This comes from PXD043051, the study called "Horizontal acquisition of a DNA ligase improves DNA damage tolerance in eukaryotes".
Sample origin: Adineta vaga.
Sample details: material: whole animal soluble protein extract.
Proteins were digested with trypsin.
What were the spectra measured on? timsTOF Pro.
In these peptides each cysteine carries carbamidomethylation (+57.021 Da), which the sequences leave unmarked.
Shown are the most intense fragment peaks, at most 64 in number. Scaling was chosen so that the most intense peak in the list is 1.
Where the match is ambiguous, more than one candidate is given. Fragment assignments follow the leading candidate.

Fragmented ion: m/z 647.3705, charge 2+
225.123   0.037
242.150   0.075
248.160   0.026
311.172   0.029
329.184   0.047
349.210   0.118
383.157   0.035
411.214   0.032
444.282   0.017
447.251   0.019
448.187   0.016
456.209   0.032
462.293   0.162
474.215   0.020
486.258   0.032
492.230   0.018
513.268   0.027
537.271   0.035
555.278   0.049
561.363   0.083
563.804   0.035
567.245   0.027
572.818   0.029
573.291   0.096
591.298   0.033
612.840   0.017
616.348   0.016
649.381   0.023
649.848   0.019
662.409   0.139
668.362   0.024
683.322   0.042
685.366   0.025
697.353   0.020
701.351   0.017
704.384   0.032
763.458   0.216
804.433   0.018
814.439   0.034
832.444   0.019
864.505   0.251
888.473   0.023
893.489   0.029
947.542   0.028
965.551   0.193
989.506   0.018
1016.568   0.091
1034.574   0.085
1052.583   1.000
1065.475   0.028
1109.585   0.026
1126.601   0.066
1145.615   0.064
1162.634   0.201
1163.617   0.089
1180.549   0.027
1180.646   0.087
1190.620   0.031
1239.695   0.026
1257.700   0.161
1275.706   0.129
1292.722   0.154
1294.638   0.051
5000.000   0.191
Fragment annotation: y2+ = 248.160, y3+ = 349.210, y4+ = 462.293, y5+ = 561.363, y6+ = 662.409, y7+ = 763.458, y8+ = 864.505, y9+ = 965.551, y10+ = 1052.583, y11+ = 1180.646, b2+ = 242.150, b3+ = 329.184, b8+ = 832.444, y4-H2O+ = 444.282, y9-H2O+ = 947.542, y10-H2O+ = 1034.574, y11-H2O+ = 1162.634, y11-NH3+ = 1163.617, b2-NH3+ = 225.123, b3-H2O+ = 311.172, b5-H2O+ = 513.268, b8-H2O+ = 814.439
Best hit: LQSTTTTVITTK - 99%
Mods: none
Formula: C55H100N14O21
Share of listed intensity explained: 61%
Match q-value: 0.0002
Observed mass: 1292.726 Da
Order taken from the database: T11-K12